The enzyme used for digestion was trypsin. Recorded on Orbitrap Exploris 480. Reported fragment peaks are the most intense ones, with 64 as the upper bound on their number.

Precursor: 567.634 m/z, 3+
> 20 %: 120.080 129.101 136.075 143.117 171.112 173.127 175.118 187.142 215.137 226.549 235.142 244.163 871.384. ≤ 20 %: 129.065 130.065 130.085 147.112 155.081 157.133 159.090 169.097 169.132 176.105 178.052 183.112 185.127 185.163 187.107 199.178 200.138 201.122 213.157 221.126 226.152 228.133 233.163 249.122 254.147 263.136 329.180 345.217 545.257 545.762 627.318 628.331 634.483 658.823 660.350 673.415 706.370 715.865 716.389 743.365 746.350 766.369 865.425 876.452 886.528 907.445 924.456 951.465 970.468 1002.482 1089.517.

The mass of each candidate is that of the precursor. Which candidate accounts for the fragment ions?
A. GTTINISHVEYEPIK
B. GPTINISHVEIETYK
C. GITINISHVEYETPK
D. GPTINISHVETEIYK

Candidate C. Number of matched b and y ions: 1 for A, 2 for B, 8 for C and 2 for D.

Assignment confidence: confident
Assignments: 147.112 = y1, 244.163 = y2, 865.425 = y7, 1002.482 = y8, 1089.517 = y9, 545.257 = y9++, 658.823 = y11++, 171.112 = b2, 129.101 = y1-H2O, 130.085 = y1-NH3, 226.152 = y2-H2O, 254.147 = b3-H2O, 143.117 = a2, 329.180 = internal TIN, 136.075 = imm. Y, 545.762 = y9++ 13C